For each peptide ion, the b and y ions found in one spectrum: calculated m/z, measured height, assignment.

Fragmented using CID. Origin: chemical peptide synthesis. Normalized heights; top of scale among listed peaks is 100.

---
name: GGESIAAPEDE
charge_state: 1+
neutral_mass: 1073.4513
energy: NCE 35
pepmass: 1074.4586
mass_to_charge: [489.183, 515.246, 560.220, 586.283, 631.257, 683.336, 744.341, 812.378, 831.373, 927.405, 960.416]
intensity: [100, 2, 34, 44, 18, 2, 4, 7, 4, 13, 1]
assignment: ["y(4)", "b(6)", "y(5)", "b(7)", "y(6)", "b(8)", "y(7)", "b(9)", "y(8)", "b(10)", "y(9)"]

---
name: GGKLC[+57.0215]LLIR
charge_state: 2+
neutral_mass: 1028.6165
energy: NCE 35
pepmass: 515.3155
mass_to_charge: [175.119, 243.145, 288.203, 356.229, 401.287, 458.294, 486.805, 629.344, 674.402, 742.428, 787.486, 855.512]
intensity: [10, 8, 11, 35, 22, 41, 12, 7, 100, 10, 76, 12]
assignment: ["y(1)", "b(3)", "y(2)", "b(4)", "y(3)", "y(7)²⁺", "y(8)²⁺", "b(6)", "y(5)", "b(7)", "y(6)", "b(8)"]

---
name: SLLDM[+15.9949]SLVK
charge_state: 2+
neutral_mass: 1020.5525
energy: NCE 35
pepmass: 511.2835
mass_to_charge: [147.113, 201.123, 246.181, 314.207, 359.265, 411.225, 429.234, 446.297, 467.768, 576.270, 593.333, 708.360, 776.386, 821.444, 875.454]
intensity: [2, 31, 5, 10, 1, 51, 5, 8, 8, 1, 7, 39, 7, 100, 10]
assignment: ["y(1)", "b(2)", "y(2)", "b(3)", "y(3)", "y(7)²⁺", "b(4)", "y(4)", "y(8)²⁺", "b(5)", "y(5)", "y(6)", "b(7)", "y(7)", "b(8)"]

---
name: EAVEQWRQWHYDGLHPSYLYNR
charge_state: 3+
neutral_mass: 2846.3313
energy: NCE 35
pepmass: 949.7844
mass_to_charge: [429.198, 450.222, 452.225, 456.732, 514.251, 525.262, 557.257, 565.309, 581.804, 610.315, 667.828, 675.821, 728.373, 743.336, 749.360, 757.352, 814.866, 815.405, 817.889, 843.376, 899.437, 910.929, 912.457, 968.448, 974.958, 1016.974, 1027.496, 1049.516, 1053.009, 1060.490, 1142.022, 1146.048, 1162.600, 1198.564, 1210.078, 1213.575, 1219.622, 1274.599, 1280.096, 1324.133, 1334.649, 1337.117, 1350.634, 1497.712, 1513.697, 1628.724, 1798.830]
intensity: [2, 3, 3, 3, 2, 4, 5, 3, 4, 15, 4, 10, 6, 4, 7, 11, 11, 13, 10, 21, 17, 5, 100, 24, 2, 2, 4, 18, 4, 2, 2, 3, 3, 3, 2, 8, 11, 5, 4, 1, 7, 3, 7, 4, 3, 13, 6]
assignment: ["b(4)", "b(7)²⁺", "y(3)", "y(7)²⁺", "b(8)²⁺", "y(8)²⁺", "b(5)", "y(4)", "y(9)²⁺", "y(10)²⁺", "y(11)²⁺", "b(10)²⁺", "y(5)", "b(6)", "y(12)²⁺", "b(11)²⁺", "b(12)²⁺", "y(6)", "y(13)²⁺", "b(13)²⁺", "b(7)", "y(14)²⁺", "y(7)", "b(15)²⁺", "y(15)²⁺", "b(16)²⁺", "b(8)", "y(8)", "y(16)²⁺", "b(17)²⁺", "b(18)²⁺", "y(17)²⁺", "y(9)", "b(19)²⁺", "y(18)²⁺", "b(9)", "y(10)", "y(19)²⁺", "b(20)²⁺", "y(20)²⁺", "y(11)", "b(21)²⁺", "b(10)", "y(12)", "b(11)", "b(12)", "b(14)"]

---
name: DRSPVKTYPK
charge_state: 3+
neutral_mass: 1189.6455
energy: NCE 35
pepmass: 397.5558
mass_to_charge: [136.571, 147.113, 228.614, 244.166, 254.642, 272.135, 278.148, 318.689, 342.195, 359.167, 368.224, 392.719, 407.229, 416.750, 456.220, 460.266, 474.251, 508.277, 522.777, 538.317, 555.289, 636.372, 683.383]
intensity: [3, 12, 5, 27, 5, 6, 2, 13, 5, 100, 9, 1, 10, 4, 11, 18, 45, 51, 30, 5, 65, 17, 12]
assignment: ["b(2)²⁺", "y(1)", "b(4)²⁺", "y(2)", "y(4)²⁺", "b(2)", "b(5)²⁺", "y(5)²⁺", "b(6)²⁺", "b(3)", "y(6)²⁺", "b(7)²⁺", "y(3)", "y(7)²⁺", "b(4)", "y(8)²⁺", "b(8)²⁺", "y(4)", "b(9)²⁺", "y(9)²⁺", "b(5)", "y(5)", "b(6)"]